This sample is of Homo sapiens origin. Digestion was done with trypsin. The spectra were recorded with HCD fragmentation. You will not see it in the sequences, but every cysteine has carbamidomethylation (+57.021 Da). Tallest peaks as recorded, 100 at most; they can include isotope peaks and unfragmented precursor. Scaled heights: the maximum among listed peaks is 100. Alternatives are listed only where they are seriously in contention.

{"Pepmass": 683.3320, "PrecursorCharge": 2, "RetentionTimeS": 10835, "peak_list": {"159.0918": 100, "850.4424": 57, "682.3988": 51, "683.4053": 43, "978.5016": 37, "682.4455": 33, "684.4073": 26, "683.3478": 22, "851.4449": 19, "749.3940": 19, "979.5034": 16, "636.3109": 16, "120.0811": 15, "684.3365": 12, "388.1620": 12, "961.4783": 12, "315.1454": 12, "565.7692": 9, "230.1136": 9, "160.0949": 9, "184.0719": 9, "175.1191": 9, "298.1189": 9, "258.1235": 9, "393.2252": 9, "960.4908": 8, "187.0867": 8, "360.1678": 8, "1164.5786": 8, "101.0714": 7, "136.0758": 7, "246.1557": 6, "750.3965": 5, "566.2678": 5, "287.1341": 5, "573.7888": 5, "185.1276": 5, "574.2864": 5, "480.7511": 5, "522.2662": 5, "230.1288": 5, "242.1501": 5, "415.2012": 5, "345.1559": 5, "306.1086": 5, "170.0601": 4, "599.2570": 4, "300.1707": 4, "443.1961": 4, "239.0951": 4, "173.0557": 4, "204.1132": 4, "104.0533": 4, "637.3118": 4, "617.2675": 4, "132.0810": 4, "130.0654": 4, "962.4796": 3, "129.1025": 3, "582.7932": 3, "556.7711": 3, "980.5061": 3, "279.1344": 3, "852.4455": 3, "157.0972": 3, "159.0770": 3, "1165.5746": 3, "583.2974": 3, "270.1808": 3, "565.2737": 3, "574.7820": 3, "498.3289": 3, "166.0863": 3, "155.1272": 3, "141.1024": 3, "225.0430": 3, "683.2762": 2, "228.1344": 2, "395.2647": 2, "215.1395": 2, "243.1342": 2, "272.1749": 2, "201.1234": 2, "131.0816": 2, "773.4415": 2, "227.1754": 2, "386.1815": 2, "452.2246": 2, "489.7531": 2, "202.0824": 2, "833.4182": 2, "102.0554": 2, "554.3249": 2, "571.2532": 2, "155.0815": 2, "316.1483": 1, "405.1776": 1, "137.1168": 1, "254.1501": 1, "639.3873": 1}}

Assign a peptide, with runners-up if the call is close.
[Carbamyl]-SAWQTLNEFAR (prob. 99%)

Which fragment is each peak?
101.07 -> immonium Q | 102.06 -> immonium E | 120.08 -> immonium F | 159.09 -> immonium W | 160.09 -> immonium W M+1 | 175.12 -> y1 | 184.07 -> b2-H2O | 202.08 -> b2 | 215.14 -> TL internal | 228.13 -> LN internal | 230.11 -> QT internal | 230.13 -> AW-CO internal | 246.16 -> y2 | 258.12 -> AW internal | 315.15 -> WQ internal | 316.15 -> WQ internal M+1 | 360.17 -> a3 | 386.18 -> AWQ internal | 388.16 -> b3 | 393.23 -> y3 | 480.75 -> y8-H2O^2 | 489.75 -> y8^2 | 522.27 -> y4 | 573.79 -> y9-H2O^2 | 574.29 -> y9-H2O^2 M+1 | 582.79 -> y9^2 | 583.30 -> y9^2 M+1 | 599.26 -> b5-H2O | 617.27 -> b5 | 636.31 -> y5 | 637.31 -> y5 M+1 | 749.39 -> y6 | 750.40 -> y6 M+1 | 833.42 -> y7-NH3 | 850.44 -> y7 | 851.44 -> y7 M+1 | 852.45 -> y7 M+2 | 960.49 -> y8-H2O | 961.48 -> y8-NH3 | 962.48 -> y8-NH3 M+1 | 978.50 -> y8 | 979.50 -> y8 M+1 | 980.51 -> y8 M+2 | 1164.58 -> y9 | 1165.57 -> y9 M+1

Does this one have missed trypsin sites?
No site was missed.

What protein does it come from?
SEC23-interacting protein (SEC23IP, Q9Y6Y8), residues 880 to 890.

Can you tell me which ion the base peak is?
That peak, m/z 159.0918, is immonium W: the immonium ion of tryptophan.

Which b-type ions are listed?
b2, b3 and b5.